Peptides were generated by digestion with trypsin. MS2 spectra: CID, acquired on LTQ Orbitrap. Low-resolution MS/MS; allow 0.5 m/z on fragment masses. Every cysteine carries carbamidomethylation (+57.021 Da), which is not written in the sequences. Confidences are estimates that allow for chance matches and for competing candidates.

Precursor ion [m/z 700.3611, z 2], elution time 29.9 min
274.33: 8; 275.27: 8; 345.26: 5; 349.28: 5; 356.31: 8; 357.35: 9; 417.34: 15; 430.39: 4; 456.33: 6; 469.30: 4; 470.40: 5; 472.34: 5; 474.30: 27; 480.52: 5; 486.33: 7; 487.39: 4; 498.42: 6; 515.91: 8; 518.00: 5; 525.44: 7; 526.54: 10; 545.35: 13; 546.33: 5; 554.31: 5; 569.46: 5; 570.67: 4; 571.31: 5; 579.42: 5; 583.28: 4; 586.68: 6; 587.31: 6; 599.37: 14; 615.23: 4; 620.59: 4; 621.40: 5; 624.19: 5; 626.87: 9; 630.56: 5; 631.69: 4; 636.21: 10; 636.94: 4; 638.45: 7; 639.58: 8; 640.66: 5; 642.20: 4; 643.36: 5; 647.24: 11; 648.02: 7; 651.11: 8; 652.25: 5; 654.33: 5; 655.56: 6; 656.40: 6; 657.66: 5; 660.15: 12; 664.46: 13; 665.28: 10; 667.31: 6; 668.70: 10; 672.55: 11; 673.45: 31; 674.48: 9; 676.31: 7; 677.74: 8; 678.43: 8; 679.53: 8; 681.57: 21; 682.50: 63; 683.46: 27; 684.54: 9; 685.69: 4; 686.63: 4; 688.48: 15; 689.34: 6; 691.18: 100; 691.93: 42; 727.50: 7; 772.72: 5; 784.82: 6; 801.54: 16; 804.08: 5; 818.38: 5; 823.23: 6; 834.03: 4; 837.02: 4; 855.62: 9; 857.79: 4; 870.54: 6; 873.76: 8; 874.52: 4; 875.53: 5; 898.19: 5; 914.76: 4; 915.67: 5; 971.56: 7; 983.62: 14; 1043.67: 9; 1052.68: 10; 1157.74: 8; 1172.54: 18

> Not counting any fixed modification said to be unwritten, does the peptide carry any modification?
No reportable modification.

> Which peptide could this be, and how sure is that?
EEPLEEKQNKR
Chance of being right: 0.98

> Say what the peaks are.
356.31 [b3], 417.34 [y3], 469.30 [b4], 545.35 [y4], 546.33 [y4 13C], 636.21 [y10++], 673.45 [y5], 674.48 [y5 13C], 691.18 [prec-H2O++], 727.50 [b6], 855.62 [b7], 983.62 [b8]

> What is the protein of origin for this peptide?
StAR-related lipid transfer protein 9 (Stard9, Q80TF6), residues 1973 to 1983.